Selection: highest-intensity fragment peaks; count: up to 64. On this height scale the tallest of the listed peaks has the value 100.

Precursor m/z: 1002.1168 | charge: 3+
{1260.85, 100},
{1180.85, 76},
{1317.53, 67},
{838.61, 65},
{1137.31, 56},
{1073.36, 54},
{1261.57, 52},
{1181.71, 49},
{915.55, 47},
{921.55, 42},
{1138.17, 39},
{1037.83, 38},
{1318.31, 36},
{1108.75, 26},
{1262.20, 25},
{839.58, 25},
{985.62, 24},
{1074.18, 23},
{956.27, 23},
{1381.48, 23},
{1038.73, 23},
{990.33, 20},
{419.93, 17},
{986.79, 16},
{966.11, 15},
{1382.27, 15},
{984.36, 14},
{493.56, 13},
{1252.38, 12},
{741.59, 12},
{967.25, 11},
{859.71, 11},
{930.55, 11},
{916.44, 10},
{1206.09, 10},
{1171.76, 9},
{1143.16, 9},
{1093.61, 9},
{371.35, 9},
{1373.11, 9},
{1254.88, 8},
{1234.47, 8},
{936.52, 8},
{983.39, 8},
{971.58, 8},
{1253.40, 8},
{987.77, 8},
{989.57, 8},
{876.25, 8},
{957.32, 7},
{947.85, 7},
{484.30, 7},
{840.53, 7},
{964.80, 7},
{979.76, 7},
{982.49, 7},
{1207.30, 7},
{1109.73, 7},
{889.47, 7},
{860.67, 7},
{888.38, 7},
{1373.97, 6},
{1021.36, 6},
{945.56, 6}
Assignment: IEQLC(+57.02)SGAAYC(+57.02)Q(+0.98)FMDMLFPGC(+57.02)VHLR
Posterior probability: 90%
Mods: carbamidomethylation on C5, carbamidomethylation on C11, deamidation on Q12 and carbamidomethylation on C21 | Formula: C130H198N34O38S5 | Monoisotopic mass: 3003.3210 Da | Precursor mass error: +2.5 ppm | Bonds covered: 13 of 24 | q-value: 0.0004 | Protein match: Microtubule-associated protein RP/EB family member 3 (Mapre3, Q6PER3) | Protein positions: 35-59 | Taxon: Mus musculus | Precursor neutral mass: 3003.329 Da | Order not shown by the fragments: I1-E2, G7-A8, Q12-D15, M16-L17, G20-R25
Peak labels: 371.35 y6 2+ or b3, 419.93 y7 2+, 484.30 b4, 493.56 y8 2+, 741.59 y6, 838.61 y7, 839.58 y7 13C, 876.25 y14 2+, 888.38 b15 2+, 921.55 y23 3+, 930.55 b9, 956.27 y15 2+, 985.62 y8, 986.79 y8 13C, 1037.83 y16 2+, 1073.36 y17 2+, 1093.61 b10, 1137.31 y19 2+, 1180.85 y20 2+, 1260.85 y21 2+, 1317.53 y22 2+, 1381.48 y23 2+

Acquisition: Biological source: Mus musculus. Tissue protein extracts separated by SDS-PAGE (65 µg), gel slices digested in-gel with trypsin; phosphopeptides enriched by SCX fractionation and IMAC; LC-MS/MS on LTQ-Velos-Orbitrap. Experimental condition: run type: fraction series; material: brain; extract: whole proteome, in-gel tryptic digest; fraction: 11. The peptides come from proteins digested with trypsin. Method used for fragmentation: CID. Fragments were measured at unit resolution, so match them within 0.5 m/z.